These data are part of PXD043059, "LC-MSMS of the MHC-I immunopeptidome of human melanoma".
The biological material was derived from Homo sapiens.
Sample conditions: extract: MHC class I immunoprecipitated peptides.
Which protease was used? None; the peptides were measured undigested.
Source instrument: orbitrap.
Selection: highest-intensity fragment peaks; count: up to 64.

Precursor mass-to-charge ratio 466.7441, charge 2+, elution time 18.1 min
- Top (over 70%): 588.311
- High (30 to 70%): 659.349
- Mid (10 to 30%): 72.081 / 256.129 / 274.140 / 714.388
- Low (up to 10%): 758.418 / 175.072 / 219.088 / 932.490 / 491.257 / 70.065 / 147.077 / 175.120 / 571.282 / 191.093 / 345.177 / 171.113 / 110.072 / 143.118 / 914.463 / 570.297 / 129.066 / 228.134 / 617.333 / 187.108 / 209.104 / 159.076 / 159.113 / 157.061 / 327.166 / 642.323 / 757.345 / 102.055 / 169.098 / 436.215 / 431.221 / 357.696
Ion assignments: y1 +R 175.120 | y4 +SQT 491.257 | y5 +P 588.311 | y6 +A 659.349 | y7 +V 758.418 | b2 +SS 175.072 | b3 +V 274.140 | b4 +A 345.177 | y5-H2O 570.297 | y5-NH3 571.282 | y6-NH3 642.323 | b2-H2O 157.061 | b3-H2O 256.129 | b4-H2O 327.166 | a2 147.077 | int(VA-CO) 143.118 | int(SV-CO) 159.113 | int(AP) 169.098 | int(VA) 171.113 | int(SV) 187.108 | immonium P 70.065 | immonium V 72.081
Proposed peptide: SSVAPSQTR
How sure: 0.99
Other candidates: none close
Mods: none | Error: +1.4 ppm | Bonds covered: 5 of 8 | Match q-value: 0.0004 | Precursor neutral mass: 931.474 Da